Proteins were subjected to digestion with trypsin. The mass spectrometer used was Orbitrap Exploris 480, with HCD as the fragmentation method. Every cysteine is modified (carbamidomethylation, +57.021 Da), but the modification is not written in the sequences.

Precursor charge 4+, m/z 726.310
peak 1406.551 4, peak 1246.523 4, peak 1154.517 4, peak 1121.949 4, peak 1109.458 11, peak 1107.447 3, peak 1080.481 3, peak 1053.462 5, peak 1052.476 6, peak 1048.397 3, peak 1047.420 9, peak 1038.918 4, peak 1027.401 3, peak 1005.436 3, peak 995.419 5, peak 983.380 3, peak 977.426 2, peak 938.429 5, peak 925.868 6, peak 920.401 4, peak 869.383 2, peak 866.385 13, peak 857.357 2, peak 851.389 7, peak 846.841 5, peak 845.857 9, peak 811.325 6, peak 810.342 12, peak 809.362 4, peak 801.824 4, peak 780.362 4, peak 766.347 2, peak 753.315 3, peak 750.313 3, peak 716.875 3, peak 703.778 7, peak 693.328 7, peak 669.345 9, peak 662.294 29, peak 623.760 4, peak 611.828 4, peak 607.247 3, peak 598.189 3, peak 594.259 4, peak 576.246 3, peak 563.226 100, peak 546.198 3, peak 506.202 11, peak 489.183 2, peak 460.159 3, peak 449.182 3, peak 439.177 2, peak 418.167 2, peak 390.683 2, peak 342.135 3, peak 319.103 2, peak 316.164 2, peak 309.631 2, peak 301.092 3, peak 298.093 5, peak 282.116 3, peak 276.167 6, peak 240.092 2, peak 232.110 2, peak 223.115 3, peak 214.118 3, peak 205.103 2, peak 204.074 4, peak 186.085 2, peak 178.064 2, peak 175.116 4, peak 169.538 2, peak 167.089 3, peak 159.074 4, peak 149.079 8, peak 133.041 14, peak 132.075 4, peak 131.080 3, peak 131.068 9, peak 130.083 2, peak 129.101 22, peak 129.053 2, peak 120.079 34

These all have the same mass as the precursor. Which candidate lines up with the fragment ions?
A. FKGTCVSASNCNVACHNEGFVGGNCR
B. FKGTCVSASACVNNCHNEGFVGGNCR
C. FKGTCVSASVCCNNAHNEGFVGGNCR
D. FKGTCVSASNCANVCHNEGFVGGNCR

Result: D, FKGTCVSASNCANVCHNEGFVGGNCR.

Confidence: very strong, 98%
Labelled peaks:
175.116 y_1
449.182 y_3
506.202 y_4
563.226 y_5
282.116 y_5++
662.294 y_6
809.362 y_7
866.385 y_8
995.419 y_9
1109.458 y_10
1246.523 y_11
623.760 y_11++
1406.551 y_12
703.778 y_12++
753.315 y_13++
810.342 y_14++
845.857 y_15++
925.868 y_16++
857.357 y_23+++
276.167 b_2
594.259 b_5
693.328 b_6
780.362 b_7
390.683 b_7++
851.389 b_8
938.429 b_9
1052.476 b_10
1047.420 b_19++
489.183 y_4-NH3
546.198 y_5-NH3
977.426 y_9-H2O
801.824 y_14-NH3++
316.164 b_3-NH3
576.246 b_5-H2O
920.401 b_9-H2O
1038.918 b_19-NH3++
131.080 int GT-CO
159.074 int GT
186.085 int AN
214.118 int NV
298.093 int CH
301.092 int GTC-H2O
319.103 int GTC
418.167 int GTCV
460.159 int NCAN
120.079 Imm-F
133.041 Imm-C(cam)